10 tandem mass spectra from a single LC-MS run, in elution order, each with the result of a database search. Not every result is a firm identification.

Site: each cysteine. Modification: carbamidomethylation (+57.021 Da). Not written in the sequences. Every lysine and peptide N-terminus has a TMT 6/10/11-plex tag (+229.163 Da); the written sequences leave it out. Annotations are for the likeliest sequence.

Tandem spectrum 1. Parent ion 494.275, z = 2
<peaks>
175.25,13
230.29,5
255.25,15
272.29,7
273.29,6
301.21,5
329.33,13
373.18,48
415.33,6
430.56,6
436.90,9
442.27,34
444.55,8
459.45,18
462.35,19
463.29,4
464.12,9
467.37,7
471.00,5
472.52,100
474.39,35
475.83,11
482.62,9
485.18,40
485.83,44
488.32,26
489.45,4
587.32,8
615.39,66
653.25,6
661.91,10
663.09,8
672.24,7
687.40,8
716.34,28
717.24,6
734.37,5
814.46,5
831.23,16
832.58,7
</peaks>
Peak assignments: {"b4": 615.39, "y3": 373.18, "p-H2O++": 485.18, "b5": 716.34, "y2-NH3": 255.25, "y1": 175.25, "y6": 687.40, "a4": 587.32, "y2": 272.29, "b2": 415.33, "b5 13C": 717.24, "b1": 301.21}
Leading candidate: ANAETPR, 0.85
Elemental formula: C38[13C]4H71N12[15N]O14 | Matched intensity: 36% | From protein: Pyruvate, phosphate dikinase (PPDK, A0SNX6) | Neutral mass: 986.535 Da

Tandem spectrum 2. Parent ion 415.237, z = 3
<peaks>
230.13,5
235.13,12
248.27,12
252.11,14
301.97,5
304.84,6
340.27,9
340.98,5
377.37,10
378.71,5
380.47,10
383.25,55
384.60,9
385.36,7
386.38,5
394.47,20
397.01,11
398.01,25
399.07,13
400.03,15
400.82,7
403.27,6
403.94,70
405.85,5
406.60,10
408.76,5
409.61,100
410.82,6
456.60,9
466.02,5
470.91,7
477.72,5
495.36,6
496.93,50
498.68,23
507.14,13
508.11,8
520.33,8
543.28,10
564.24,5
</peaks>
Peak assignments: nothing assigned
Leading candidate: no reliable match
Neutral mass: 1242.689 Da

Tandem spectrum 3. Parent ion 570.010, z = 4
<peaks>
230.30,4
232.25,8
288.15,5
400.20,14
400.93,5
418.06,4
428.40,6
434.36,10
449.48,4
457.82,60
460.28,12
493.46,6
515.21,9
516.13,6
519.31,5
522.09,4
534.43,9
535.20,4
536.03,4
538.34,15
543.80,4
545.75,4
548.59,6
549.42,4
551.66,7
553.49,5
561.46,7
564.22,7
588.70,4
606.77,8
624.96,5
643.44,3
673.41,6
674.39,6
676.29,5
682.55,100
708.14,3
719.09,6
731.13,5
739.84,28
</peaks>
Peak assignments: {"b10++": 682.55, "y8++": 457.82, "b11++": 739.84, "y4-H2O or y7++": 400.20, "b2": 460.28, "y11+++": 434.36, "y5": 515.21, "y2": 232.25, "y16+++": 606.77, "b9++": 624.96, "a3": 519.31, "b4": 676.29, "y6": 643.44}
Leading candidate: DDSESVDRDDDRQPGEGR, 0.98
Elemental formula: C85[13C]4H142N29[15N]O40 | Matched intensity: 64% | From protein: Uncharacterized protein (PAPYR_867, A0ABQ8UV65) | Neutral mass: 2276.011 Da

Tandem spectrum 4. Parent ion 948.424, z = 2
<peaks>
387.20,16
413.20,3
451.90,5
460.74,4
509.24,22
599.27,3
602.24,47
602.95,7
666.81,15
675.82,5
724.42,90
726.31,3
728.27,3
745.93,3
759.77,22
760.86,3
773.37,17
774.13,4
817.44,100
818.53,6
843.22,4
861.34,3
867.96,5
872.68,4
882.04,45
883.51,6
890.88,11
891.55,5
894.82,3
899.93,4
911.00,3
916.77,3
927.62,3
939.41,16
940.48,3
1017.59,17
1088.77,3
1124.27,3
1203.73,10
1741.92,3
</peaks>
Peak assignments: {"b11++": 817.44, "b9++": 724.42, "b7++": 602.24, "b12++": 882.04, "b10++": 759.77, "b3": 773.37, "b5": 1017.59, "p-H2O++": 939.41, "b8++": 666.81, "b7": 1203.73, "b6": 1088.77, "y8-H2O": 861.34}
Leading candidate: AKDEDADEDADED, 0.99
Elemental formula: C70[13C]8H120N16[15N]2O36 | Matched intensity: 72% | From protein: SWIB/MDM2 and DEK domain protein (PAPYR_3864, A0ABQ8UNX2) | Neutral mass: 1894.833 Da

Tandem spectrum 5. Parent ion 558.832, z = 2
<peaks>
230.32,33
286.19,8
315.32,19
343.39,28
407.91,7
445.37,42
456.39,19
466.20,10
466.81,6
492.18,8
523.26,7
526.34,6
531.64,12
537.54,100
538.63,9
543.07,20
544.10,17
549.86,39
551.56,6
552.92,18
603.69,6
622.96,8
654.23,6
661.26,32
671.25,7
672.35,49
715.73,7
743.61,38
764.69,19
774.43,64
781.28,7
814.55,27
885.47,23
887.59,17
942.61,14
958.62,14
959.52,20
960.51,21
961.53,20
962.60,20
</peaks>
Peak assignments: {"y8": 774.43, "b4": 672.35, "y5": 445.37, "p-H2O++": 549.86, "b5": 743.61, "y7": 661.26, "b1": 343.39, "b6": 814.55, "b7": 885.47, "b2": 456.39, "a1": 315.32, "b8": 942.61, "y3-NH3": 286.19, "b3-NH3": 526.34}
Leading candidate: ILSEAAAGR, 0.99
Elemental formula: C45[13C]4H86N13[15N]O15 | Matched intensity: 49% | From protein: Vacuolar fusion protein CCZ1 (PAPYR_6170, A0ABQ8UG25) | Neutral mass: 1115.649 Da

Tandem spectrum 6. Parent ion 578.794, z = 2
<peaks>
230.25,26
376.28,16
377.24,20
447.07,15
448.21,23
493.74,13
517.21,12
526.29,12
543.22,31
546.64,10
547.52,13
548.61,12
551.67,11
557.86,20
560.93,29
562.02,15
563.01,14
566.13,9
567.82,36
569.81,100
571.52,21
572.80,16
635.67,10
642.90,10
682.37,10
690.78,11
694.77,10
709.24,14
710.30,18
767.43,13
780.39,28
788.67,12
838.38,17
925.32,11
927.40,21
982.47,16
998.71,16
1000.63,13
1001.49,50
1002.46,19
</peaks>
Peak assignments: {"p-H2O++": 569.81, "y8": 780.39, "b2": 448.21, "b1": 377.24, "b4": 710.30, "b6": 838.38, "b8": 982.47, "y5": 447.07, "y7": 709.24, "b5": 767.43, "b7": 925.32, "a4": 682.37}
Leading candidate: FAMMGASGR, 0.95
Elemental formula: C46[13C]4H82N13[15N]O13S2 | Matched intensity: 37% | From protein: Dead deah box helicase (PAPYR_3135, A0ABQ8UQE9) | Neutral mass: 1155.573 Da

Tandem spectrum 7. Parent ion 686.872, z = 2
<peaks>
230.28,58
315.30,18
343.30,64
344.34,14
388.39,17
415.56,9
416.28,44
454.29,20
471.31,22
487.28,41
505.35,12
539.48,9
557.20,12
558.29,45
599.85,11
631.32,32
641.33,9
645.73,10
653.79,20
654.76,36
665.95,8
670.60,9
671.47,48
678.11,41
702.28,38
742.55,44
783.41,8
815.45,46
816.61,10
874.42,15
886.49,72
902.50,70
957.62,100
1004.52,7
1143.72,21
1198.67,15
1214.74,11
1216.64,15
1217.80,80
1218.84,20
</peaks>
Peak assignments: {"b8": 957.62, "b7": 886.49, "b6": 815.45, "y6": 558.29, "y4": 416.28, "p-H2O++": 678.11, "y5": 487.28, "b11": 1198.67, "b6 13C": 816.61}
Leading candidate: GQDDLGAALGAR, 0.35; alternatively GQDDGLAALGAR, 0.05
These differ by one swap of neighbours.
Neutral mass: 1371.729 Da

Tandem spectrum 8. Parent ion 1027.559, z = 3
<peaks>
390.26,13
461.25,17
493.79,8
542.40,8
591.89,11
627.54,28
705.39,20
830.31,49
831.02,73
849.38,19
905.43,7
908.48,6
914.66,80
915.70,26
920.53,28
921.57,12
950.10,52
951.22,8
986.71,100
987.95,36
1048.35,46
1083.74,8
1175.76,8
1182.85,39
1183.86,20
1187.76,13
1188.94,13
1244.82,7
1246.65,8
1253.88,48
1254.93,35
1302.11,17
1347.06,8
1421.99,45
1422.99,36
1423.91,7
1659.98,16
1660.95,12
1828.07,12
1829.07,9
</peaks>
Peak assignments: nothing assigned
Leading candidate: not identified
Neutral mass: 3079.655 Da

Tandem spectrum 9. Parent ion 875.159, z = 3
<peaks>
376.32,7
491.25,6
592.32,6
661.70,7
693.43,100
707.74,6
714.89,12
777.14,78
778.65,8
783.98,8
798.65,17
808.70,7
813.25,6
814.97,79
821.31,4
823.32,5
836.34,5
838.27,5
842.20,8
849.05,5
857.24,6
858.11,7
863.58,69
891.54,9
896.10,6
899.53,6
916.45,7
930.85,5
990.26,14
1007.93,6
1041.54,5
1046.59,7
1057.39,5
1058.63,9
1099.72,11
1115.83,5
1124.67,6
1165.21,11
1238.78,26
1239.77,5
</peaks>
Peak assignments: nothing assigned
Leading candidate: none found
Neutral mass: 2622.455 Da

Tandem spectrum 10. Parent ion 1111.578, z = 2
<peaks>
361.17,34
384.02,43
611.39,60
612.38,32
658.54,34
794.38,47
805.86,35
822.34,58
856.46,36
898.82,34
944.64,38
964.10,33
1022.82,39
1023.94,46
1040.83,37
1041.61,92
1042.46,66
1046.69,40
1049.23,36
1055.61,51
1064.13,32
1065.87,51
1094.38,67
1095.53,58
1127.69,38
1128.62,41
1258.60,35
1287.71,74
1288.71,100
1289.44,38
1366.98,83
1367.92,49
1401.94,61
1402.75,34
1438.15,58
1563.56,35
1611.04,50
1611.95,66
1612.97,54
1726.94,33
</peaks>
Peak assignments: nothing assigned
Leading candidate: unknown
Neutral mass: 2221.141 Da

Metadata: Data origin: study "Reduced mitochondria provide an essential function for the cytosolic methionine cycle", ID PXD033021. The origin of the sample is Paratrimastix pyriformis. The sample: material: cells; tmt channels: differential centrifugation subcellular fractions (LOPIT). The digestion used trypsin. Fragmentation was carried out by CID, with Orbitrap Fusion as the instrument. Low-resolution MS/MS; allow 0.5 m/z on fragment masses.